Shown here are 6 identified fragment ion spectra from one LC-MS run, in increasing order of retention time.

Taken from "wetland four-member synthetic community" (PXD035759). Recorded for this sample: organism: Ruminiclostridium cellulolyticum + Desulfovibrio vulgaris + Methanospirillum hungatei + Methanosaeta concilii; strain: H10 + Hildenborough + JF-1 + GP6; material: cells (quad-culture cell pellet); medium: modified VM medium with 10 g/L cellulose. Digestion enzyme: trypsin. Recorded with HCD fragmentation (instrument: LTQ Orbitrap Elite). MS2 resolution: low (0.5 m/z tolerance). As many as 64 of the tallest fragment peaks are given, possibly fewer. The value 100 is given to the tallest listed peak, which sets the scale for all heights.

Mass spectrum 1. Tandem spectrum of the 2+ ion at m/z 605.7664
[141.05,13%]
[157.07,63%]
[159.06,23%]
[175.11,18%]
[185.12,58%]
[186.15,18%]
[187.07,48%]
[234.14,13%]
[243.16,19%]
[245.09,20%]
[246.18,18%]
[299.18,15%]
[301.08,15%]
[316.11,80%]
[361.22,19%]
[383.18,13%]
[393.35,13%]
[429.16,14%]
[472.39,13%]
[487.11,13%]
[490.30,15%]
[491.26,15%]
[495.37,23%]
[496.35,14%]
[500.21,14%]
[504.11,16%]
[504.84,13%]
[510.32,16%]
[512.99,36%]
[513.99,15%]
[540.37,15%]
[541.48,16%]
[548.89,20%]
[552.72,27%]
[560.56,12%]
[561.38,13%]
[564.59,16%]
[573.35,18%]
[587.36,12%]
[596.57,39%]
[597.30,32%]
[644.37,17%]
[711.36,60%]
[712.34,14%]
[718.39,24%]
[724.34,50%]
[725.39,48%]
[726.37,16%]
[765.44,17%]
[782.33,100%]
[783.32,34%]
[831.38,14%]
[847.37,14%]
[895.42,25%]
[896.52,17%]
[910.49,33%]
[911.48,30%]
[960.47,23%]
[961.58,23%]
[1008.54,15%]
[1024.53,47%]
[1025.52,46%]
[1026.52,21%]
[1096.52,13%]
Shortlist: {"ADELANSEM[Oxidation]SK": "99%"}
Backbone bonds with an ion: 7 of 10
Source protein: Nucleoid-associated protein Ccel_0243 (Ccel_0243, B8I550)
Explained peaks:
[141.05,13%] "?"
[157.07,63%] "?"
[159.06,23%] "a(2)"
[175.11,18%] "?"
[185.12,58%] "?"
[186.15,18%] "?"
[187.07,48%] "b(2)"
[234.14,13%] "y(2)"
[243.16,19%] "?"
[245.09,20%] "?"
[246.18,18%] "?"
[299.18,15%] "?"
[301.08,15%] "?"
[316.11,80%] "b(3)"
[361.22,19%] "?"
[383.18,13%] "?"
[393.35,13%] "?"
[429.16,14%] "b(4)"
[472.39,13%] "?"
[487.11,13%] "?"
[490.30,15%] "?"
[491.26,15%] "?"
[495.37,23%] "?"
[496.35,14%] "?"
[500.21,14%] "b(5)"
[504.11,16%] "?"
[504.84,13%] "?"
[510.32,16%] "y(4)"
[512.99,36%] "y(9)++"
[513.99,15%] "?"
[540.37,15%] "?"
[541.48,16%] "?"
[548.89,20%] "?"
[552.72,27%] "?"
[560.56,12%] "?"
[561.38,13%] "?"
[564.59,16%] "?"
[573.35,18%] "?"
[587.36,12%] "?"
[596.57,39%] "parent-H2O++"
[597.30,32%] "y(5)"
[644.37,17%] "?"
[711.36,60%] "y(6)"
[712.34,14%] "y(6) 13C"
[718.39,24%] "?"
[724.34,50%] "?"
[725.39,48%] "?"
[726.37,16%] "?"
[765.44,17%] "?"
[782.33,100%] "y(7)"
[783.32,34%] "y(7) 13C"
[831.38,14%] "?"
[847.37,14%] "?"
[895.42,25%] "y(8)"
[896.52,17%] "y(8) 13C"
[910.49,33%] "?"
[911.48,30%] "?"
[960.47,23%] "?"
[961.58,23%] "?"
[1008.54,15%] "?"
[1024.53,47%] "y(9)"
[1025.52,46%] "?"
[1026.52,21%] "?"
[1096.52,13%] "?"

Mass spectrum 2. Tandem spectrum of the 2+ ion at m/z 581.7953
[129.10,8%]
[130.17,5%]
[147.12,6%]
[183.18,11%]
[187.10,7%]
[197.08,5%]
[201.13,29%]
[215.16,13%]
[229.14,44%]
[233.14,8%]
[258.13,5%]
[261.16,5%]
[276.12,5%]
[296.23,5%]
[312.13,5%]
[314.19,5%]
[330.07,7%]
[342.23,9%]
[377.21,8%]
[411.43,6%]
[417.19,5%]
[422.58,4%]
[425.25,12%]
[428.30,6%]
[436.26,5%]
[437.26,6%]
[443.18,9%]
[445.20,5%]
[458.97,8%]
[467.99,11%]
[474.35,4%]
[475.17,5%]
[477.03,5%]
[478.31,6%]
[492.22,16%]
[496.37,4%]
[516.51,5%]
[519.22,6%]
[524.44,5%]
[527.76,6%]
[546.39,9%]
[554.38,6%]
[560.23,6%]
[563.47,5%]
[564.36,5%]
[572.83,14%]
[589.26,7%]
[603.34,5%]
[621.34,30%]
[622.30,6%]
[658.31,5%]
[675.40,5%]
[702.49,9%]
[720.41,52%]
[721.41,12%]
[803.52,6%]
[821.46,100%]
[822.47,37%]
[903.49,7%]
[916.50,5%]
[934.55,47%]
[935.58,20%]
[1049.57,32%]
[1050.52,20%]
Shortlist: {"LDITVEDTEK": "99%"}
Backbone bonds with an ion: 9 of 9
Source protein: Phenylalanine--tRNA ligase beta subunit (pheT, B8I1X1)
Explained peaks:
[129.10,8%] "y(1)-H2O"
[130.17,5%] "?"
[147.12,6%] "y(1)"
[183.18,11%] "?"
[187.10,7%] "?"
[197.08,5%] "?"
[201.13,29%] "a(2)"
[215.16,13%] "?"
[229.14,44%] "b(2)"
[233.14,8%] "?"
[258.13,5%] "y(2)-H2O"
[261.16,5%] "?"
[276.12,5%] "y(2)"
[296.23,5%] "?"
[312.13,5%] "?"
[314.19,5%] "a(3)"
[330.07,7%] "?"
[342.23,9%] "b(3)"
[377.21,8%] "y(3)"
[411.43,6%] "y(7)++"
[417.19,5%] "?"
[422.58,4%] "?"
[425.25,12%] "b(4)-H2O"
[428.30,6%] "?"
[436.26,5%] "?"
[437.26,6%] "?"
[443.18,9%] "b(4)"
[445.20,5%] "?"
[458.97,8%] "y(8)-H2O++"
[467.99,11%] "y(8)++"
[474.35,4%] "y(4)-H2O"
[475.17,5%] "y(4)-NH3"
[477.03,5%] "?"
[478.31,6%] "?"
[492.22,16%] "y(4)"
[496.37,4%] "?"
[516.51,5%] "?"
[519.22,6%] "?"
[524.44,5%] "b(5)-H2O"
[527.76,6%] "?"
[546.39,9%] "?"
[554.38,6%] "?"
[560.23,6%] "?"
[563.47,5%] "?"
[564.36,5%] "?"
[572.83,14%] "parent-H2O++"
[589.26,7%] "?"
[603.34,5%] "y(5)-H2O"
[621.34,30%] "y(5)"
[622.30,6%] "y(5) 13C"
[658.31,5%] "?"
[675.40,5%] "?"
[702.49,9%] "?"
[720.41,52%] "y(6)"
[721.41,12%] "y(6) 13C"
[803.52,6%] "y(7)-H2O"
[821.46,100%] "y(7)"
[822.47,37%] "y(7) 13C"
[903.49,7%] "?"
[916.50,5%] "y(8)-H2O"
[934.55,47%] "y(8)"
[935.58,20%] "y(8) 13C"
[1049.57,32%] "y(9)"
[1050.52,20%] "y(9) 13C"

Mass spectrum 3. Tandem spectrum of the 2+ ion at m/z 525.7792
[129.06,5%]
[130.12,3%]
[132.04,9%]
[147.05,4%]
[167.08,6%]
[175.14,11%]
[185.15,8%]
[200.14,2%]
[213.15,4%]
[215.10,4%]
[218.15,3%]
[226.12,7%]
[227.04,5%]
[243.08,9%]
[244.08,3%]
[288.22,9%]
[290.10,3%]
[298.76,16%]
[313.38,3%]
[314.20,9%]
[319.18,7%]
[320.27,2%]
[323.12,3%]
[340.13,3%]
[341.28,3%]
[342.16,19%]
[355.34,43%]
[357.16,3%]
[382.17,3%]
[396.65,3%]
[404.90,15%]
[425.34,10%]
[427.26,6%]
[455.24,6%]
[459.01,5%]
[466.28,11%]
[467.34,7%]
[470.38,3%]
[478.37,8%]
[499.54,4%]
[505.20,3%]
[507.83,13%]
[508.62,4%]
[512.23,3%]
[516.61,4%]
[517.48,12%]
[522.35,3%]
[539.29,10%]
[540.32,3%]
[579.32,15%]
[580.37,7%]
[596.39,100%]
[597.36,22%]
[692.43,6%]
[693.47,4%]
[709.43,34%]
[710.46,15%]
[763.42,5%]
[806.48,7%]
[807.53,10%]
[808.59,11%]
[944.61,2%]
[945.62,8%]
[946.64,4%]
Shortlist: {"[Gln->pyro-Glu]-QMVIGNHIR": "99%"}
Backbone bonds with an ion: 8 of 8
Source protein: Methionine aminopeptidase (map, B8I801)
Explained peaks:
[129.06,5%] "?"
[130.12,3%] "?"
[132.04,9%] "?"
[147.05,4%] "?"
[167.08,6%] "?"
[175.14,11%] "y(1)"
[185.15,8%] "?"
[200.14,2%] "?"
[213.15,4%] "?"
[215.10,4%] "a(2)"
[218.15,3%] "?"
[226.12,7%] "b(2)-NH3"
[227.04,5%] "?"
[243.08,9%] "b(2)"
[244.08,3%] "?"
[288.22,9%] "y(2)"
[290.10,3%] "?"
[298.76,16%] "y(5)++"
[313.38,3%] "?"
[314.20,9%] "a(3)"
[319.18,7%] "?"
[320.27,2%] "?"
[323.12,3%] "?"
[340.13,3%] "?"
[341.28,3%] "?"
[342.16,19%] "b(3)"
[355.34,43%] "y(6)++"
[357.16,3%] "?"
[382.17,3%] "?"
[396.65,3%] "?"
[404.90,15%] "y(7)++"
[425.34,10%] "y(3)"
[427.26,6%] "a(4)"
[455.24,6%] "b(4)"
[459.01,5%] "?"
[466.28,11%] "?"
[467.34,7%] "?"
[470.38,3%] "y(8)++"
[478.37,8%] "?"
[499.54,4%] "?"
[505.20,3%] "?"
[507.83,13%] "?"
[508.62,4%] "?"
[512.23,3%] "b(5)"
[516.61,4%] "?"
[517.48,12%] "?"
[522.35,3%] "y(4)-NH3"
[539.29,10%] "y(4)"
[540.32,3%] "y(4) 13C"
[579.32,15%] "y(5)-NH3"
[580.37,7%] "y(5)-NH3 13C"
[596.39,100%] "y(5)"
[597.36,22%] "y(5) 13C"
[692.43,6%] "y(6)-NH3"
[693.47,4%] "?"
[709.43,34%] "y(6)"
[710.46,15%] "y(6) 13C"
[763.42,5%] "b(7)"
[806.48,7%] "?"
[807.53,10%] "?"
[808.59,11%] "y(7)"
[944.61,2%] "?"
[945.62,8%] "?"
[946.64,4%] "?"

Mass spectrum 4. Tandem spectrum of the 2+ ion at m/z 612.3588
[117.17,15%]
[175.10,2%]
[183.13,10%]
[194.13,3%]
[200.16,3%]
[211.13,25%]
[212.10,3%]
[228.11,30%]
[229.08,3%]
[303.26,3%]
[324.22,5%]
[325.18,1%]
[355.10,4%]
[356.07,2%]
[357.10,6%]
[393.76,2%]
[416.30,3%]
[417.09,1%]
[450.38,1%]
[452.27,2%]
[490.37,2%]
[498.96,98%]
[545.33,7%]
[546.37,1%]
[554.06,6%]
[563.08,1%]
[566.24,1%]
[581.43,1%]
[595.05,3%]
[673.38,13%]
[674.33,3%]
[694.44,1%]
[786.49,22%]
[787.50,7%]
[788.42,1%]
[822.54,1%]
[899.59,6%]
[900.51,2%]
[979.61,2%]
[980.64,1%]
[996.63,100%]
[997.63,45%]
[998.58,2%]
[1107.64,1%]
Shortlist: {"VQPLLQEIQR": "99%"}
Backbone bonds with an ion: 8 of 9
Source protein: 60 kDa inner membrane insertion protein (Ccel_3488, B8I2B2)
Explained peaks:
[117.17,15%] "?"
[175.10,2%] "y(1)"
[183.13,10%] "?"
[194.13,3%] "?"
[200.16,3%] "a(2)"
[211.13,25%] "b(2)-NH3"
[212.10,3%] "?"
[228.11,30%] "b(2)"
[229.08,3%] "?"
[303.26,3%] "y(2)"
[324.22,5%] "?"
[325.18,1%] "?"
[355.10,4%] "?"
[356.07,2%] "?"
[357.10,6%] "?"
[393.76,2%] "y(6)++"
[416.30,3%] "y(3)"
[417.09,1%] "?"
[450.38,1%] "?"
[452.27,2%] "?"
[490.37,2%] "?"
[498.96,98%] "y(8)++"
[545.33,7%] "y(4)"
[546.37,1%] "y(4) 13C"
[554.06,6%] "?"
[563.08,1%] "?"
[566.24,1%] "?"
[581.43,1%] "?"
[595.05,3%] "?"
[673.38,13%] "y(5)"
[674.33,3%] "y(5) 13C"
[694.44,1%] "?"
[786.49,22%] "y(6)"
[787.50,7%] "y(6) 13C"
[788.42,1%] "?"
[822.54,1%] "?"
[899.59,6%] "y(7)"
[900.51,2%] "y(7) 13C"
[979.61,2%] "?"
[980.64,1%] "?"
[996.63,100%] "y(8)"
[997.63,45%] "y(8) 13C"
[998.58,2%] "?"
[1107.64,1%] "?"

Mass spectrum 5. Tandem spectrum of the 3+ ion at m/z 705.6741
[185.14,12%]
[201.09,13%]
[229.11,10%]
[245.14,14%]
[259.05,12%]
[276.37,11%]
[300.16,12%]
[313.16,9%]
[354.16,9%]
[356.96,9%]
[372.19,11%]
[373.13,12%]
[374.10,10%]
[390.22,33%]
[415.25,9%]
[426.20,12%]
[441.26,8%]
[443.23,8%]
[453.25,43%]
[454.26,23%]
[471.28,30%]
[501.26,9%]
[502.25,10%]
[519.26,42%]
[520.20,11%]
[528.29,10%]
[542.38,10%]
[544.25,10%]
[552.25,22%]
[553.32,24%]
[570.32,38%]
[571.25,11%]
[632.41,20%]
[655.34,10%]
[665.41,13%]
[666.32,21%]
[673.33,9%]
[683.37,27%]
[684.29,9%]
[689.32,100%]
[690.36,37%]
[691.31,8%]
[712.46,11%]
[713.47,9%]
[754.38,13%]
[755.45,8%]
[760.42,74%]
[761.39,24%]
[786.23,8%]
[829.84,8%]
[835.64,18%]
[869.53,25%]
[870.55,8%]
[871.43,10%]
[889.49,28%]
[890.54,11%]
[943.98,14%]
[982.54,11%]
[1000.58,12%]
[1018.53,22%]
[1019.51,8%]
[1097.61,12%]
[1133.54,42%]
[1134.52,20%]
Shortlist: {"EGANVVIADIDEEAGLENEK": "99%"}
Backbone bonds with an ion: 14 of 19
Source protein: Short-chain dehydrogenase/reductase SDR (Ccel_1173, B8I030)
Explained peaks:
[185.14,12%] "?"
[201.09,13%] "?"
[229.11,10%] "?"
[245.14,14%] "?"
[259.05,12%] "?"
[276.37,11%] "?"
[300.16,12%] "?"
[313.16,9%] "?"
[354.16,9%] "b(4)-H2O"
[356.96,9%] "?"
[372.19,11%] "b(4)"
[373.13,12%] "?"
[374.10,10%] "?"
[390.22,33%] "y(3)"
[415.25,9%] "?"
[426.20,12%] "?"
[441.26,8%] "?"
[443.23,8%] "a(5)"
[453.25,43%] "b(5)-H2O"
[454.26,23%] "?"
[471.28,30%] "b(5)"
[501.26,9%] "y(4)-H2O"
[502.25,10%] "y(4)-NH3"
[519.26,42%] "y(4)"
[520.20,11%] "y(4) 13C"
[528.29,10%] "?"
[542.38,10%] "?"
[544.25,10%] "?"
[552.25,22%] "?"
[553.32,24%] "b(6)-NH3"
[570.32,38%] "b(6)"
[571.25,11%] "b(6) 13C"
[632.41,20%] "y(5)"
[655.34,10%] "?"
[665.41,13%] "b(7)-H2O"
[666.32,21%] "?"
[673.33,9%] "?"
[683.37,27%] "b(7)"
[684.29,9%] "b(7) 13C"
[689.32,100%] "y(6)"
[690.36,37%] "y(6) 13C"
[691.31,8%] "?"
[712.46,11%] "?"
[713.47,9%] "?"
[754.38,13%] "b(8)"
[755.45,8%] "b(8) 13C"
[760.42,74%] "y(7)"
[761.39,24%] "y(7) 13C"
[786.23,8%] "?"
[829.84,8%] "?"
[835.64,18%] "?"
[869.53,25%] "b(9)"
[870.55,8%] "b(9) 13C"
[871.43,10%] "y(8)-H2O"
[889.49,28%] "y(8)"
[890.54,11%] "y(8) 13C"
[943.98,14%] "?"
[982.54,11%] "b(10)"
[1000.58,12%] "?"
[1018.53,22%] "y(9)"
[1019.51,8%] "y(9) 13C"
[1097.61,12%] "b(11)"
[1133.54,42%] "y(10)"
[1134.52,20%] "y(10) 13C"

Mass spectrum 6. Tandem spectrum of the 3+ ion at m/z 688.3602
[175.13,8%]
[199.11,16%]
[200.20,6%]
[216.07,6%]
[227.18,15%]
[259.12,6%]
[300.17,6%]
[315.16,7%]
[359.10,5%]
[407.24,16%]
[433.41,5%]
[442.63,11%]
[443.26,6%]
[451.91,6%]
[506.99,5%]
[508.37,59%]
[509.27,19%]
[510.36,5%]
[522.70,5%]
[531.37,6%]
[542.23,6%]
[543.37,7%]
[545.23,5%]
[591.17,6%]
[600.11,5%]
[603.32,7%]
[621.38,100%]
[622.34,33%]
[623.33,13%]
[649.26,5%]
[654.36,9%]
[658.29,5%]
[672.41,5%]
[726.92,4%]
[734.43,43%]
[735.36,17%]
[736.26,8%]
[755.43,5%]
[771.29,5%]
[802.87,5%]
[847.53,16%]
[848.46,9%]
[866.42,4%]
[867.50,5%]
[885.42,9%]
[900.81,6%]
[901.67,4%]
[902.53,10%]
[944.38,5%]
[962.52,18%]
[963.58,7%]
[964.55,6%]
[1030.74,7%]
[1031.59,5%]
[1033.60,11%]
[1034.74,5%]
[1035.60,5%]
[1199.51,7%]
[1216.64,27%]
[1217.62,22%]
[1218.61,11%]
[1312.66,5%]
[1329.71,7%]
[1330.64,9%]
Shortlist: {"ILTNTETEQADLILTMTR": "99%"}
Backbone bonds with an ion: 12 of 17
Source protein: Protein tyrosine phosphatase (Ccel_0258, B8I565)
Explained peaks:
[175.13,8%] "y(1)"
[199.11,16%] "a(2)"
[200.20,6%] "?"
[216.07,6%] "?"
[227.18,15%] "b(2)"
[259.12,6%] "y(2)-NH3"
[300.17,6%] "a(3)"
[315.16,7%] "?"
[359.10,5%] "?"
[407.24,16%] "y(3)"
[433.41,5%] "?"
[442.63,11%] "?"
[443.26,6%] "?"
[451.91,6%] "?"
[506.99,5%] "?"
[508.37,59%] "y(4)"
[509.27,19%] "y(4) 13C"
[510.36,5%] "?"
[522.70,5%] "?"
[531.37,6%] "?"
[542.23,6%] "?"
[543.37,7%] "b(5)"
[545.23,5%] "?"
[591.17,6%] "?"
[600.11,5%] "?"
[603.32,7%] "y(5)-H2O"
[621.38,100%] "y(5)"
[622.34,33%] "y(5) 13C"
[623.33,13%] "?"
[649.26,5%] "?"
[654.36,9%] "b(6)-H2O"
[658.29,5%] "?"
[672.41,5%] "b(6)"
[726.92,4%] "?"
[734.43,43%] "y(6)"
[735.36,17%] "y(6) 13C"
[736.26,8%] "?"
[755.43,5%] "b(7)-H2O"
[771.29,5%] "?"
[802.87,5%] "?"
[847.53,16%] "y(7)"
[848.46,9%] "y(7) 13C"
[866.42,4%] "?"
[867.50,5%] "?"
[885.42,9%] "b(8)-NH3 or b(16)-H2O++"
[900.81,6%] "?"
[901.67,4%] "?"
[902.53,10%] "b(8)"
[944.38,5%] "?"
[962.52,18%] "y(8)"
[963.58,7%] "y(8) 13C"
[964.55,6%] "?"
[1030.74,7%] "?"
[1031.59,5%] "?"
[1033.60,11%] "y(9)"
[1034.74,5%] "y(9) 13C"
[1035.60,5%] "?"
[1199.51,7%] "?"
[1216.64,27%] "b(11)"
[1217.62,22%] "b(11) 13C"
[1218.61,11%] "?"
[1312.66,5%] "b(12)-NH3"
[1329.71,7%] "b(12)"
[1330.64,9%] "?"